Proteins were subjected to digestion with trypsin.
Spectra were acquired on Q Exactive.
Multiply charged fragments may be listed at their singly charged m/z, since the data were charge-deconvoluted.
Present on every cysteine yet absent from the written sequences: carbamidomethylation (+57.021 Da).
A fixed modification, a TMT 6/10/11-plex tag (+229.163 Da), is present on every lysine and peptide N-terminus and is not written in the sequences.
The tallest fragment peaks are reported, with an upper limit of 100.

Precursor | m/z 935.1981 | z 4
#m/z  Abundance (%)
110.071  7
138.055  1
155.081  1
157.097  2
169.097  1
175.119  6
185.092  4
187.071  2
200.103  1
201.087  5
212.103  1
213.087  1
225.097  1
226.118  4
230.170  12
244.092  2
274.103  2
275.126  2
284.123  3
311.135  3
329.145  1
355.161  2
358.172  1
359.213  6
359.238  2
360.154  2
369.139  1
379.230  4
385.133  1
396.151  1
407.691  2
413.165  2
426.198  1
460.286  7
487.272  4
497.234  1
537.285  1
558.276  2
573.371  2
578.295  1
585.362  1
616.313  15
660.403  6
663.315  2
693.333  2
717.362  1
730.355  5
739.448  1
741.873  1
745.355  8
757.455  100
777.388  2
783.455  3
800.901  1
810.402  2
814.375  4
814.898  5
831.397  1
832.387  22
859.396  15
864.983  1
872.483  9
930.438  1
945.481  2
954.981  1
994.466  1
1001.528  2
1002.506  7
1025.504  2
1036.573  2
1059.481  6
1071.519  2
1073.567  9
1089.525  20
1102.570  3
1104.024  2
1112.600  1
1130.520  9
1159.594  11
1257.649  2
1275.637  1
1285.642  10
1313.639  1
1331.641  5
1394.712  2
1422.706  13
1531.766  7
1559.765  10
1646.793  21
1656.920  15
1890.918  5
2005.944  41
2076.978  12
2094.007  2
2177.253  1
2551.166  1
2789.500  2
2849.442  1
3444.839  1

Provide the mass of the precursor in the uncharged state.
Applying (m/z − 1.00728) × 4 yields 3736.763 Da.

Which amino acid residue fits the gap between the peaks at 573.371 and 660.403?
The step is 87.032; serine (S) has residue mass 87.032 and matches it.

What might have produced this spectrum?
EQEESLGSPVHHSPFDAQTTGDGTEDPSLTALR
Posterior probability: 99%

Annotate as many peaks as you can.
  110.071 imm H
  157.097 internal SP-CO
  175.119 y1
  185.092 internal SP
  187.071 internal DA
  200.103 internal AQ
  213.087 internal DP
  225.097 internal HS
  230.170 cleaved tag
  274.103 internal TGD
  275.126 internal HH
  359.213 b1
  359.238 y3
  360.154 internal PFD
  379.230 y7++
  460.286 y4
  487.272 b2
  558.276 internal PVHHS
  573.371 y5
  616.313 b3
  660.403 y6
  717.362 a4
  739.448 y7-H2O
  745.355 b4
  757.455 y7
  814.375 b5-H2O
  814.898 b13-H2O++
  831.397 y16++
  832.387 b5
  872.483 y8
  994.466 b16-H2O++
  1001.528 y9
  1071.519 b8-H2O
  1089.525 b8
  1102.570 y10
  1159.594 y11
  1257.649 a10
  1285.642 b10
  1313.639 y13-H2O
  1331.641 y13
  1394.712 a11
  1422.706 b11
  1531.766 a12
  1559.765 b12
  1646.793 b13
  1890.918 b15
  2005.944 b16
  2076.978 b17

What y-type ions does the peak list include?
y1, y3, y4, y5, y6, y7, y8, y9, y10, y11, y13 and y16.

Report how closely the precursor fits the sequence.
The theoretical m/z is 935.1987, which gives an error of -0.6 ppm.

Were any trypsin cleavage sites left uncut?
No site was missed.